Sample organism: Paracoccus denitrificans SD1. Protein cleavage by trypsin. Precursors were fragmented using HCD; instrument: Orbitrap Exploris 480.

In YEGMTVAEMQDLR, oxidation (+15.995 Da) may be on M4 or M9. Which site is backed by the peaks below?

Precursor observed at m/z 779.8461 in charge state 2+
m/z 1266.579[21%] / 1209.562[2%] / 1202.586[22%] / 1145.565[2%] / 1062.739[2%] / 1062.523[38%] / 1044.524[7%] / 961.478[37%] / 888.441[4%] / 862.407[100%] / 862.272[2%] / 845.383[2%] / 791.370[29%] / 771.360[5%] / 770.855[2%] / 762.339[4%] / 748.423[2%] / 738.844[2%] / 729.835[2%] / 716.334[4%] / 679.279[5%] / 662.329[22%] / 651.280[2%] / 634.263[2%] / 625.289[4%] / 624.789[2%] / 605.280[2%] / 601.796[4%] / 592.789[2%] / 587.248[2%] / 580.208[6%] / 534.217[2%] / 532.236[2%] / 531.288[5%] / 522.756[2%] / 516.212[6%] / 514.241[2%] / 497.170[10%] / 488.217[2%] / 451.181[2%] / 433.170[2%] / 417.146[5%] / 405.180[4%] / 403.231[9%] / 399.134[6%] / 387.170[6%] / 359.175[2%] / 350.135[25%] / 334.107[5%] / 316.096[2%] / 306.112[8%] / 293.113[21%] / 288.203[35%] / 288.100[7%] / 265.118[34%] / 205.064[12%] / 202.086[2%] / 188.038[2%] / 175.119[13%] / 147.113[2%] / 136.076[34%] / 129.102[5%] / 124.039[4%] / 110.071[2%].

YEGM[Oxidation]TVAEMQDLR, modified at M4. y7 at 862.407, y8 at 961.478 and y9 at 1062.523 will fit M4 but will not fit M9.

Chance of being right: 0.99
Explained peaks: 862.407 y7; 1062.523 y9; 961.478 y8; 288.203 y2; 136.076 immonium Y; 265.118 a2; 791.370 y6; 350.135 b3; 662.329 y5; 1202.586 y11-CH4SO; 1266.579 y11; 293.113 b2; 175.119 y1; 205.064 internal-GM[Oxidation]; 497.170 b4; 403.231 y3; 306.112 internal-GM[Oxidation]T; 288.100 internal-GM[Oxidation]T-H2O; 580.208 b5-H2O; 531.288 y4; 334.107 internal-EGM[Oxidation]; 679.279 b6-H2O; 405.180 internal-GM[Oxidation]TV; 488.217 internal-MQDL; 1145.565 y10-CH4SO; 316.096 internal-EGM[Oxidation]-H2O; 845.383 y7-NH3; 605.280 y10++; 624.789 y11-H2O++; 522.756 y9-H2O++; 534.217 b5-CH4SO; 433.170 b4-CH4SO; 1209.562 y10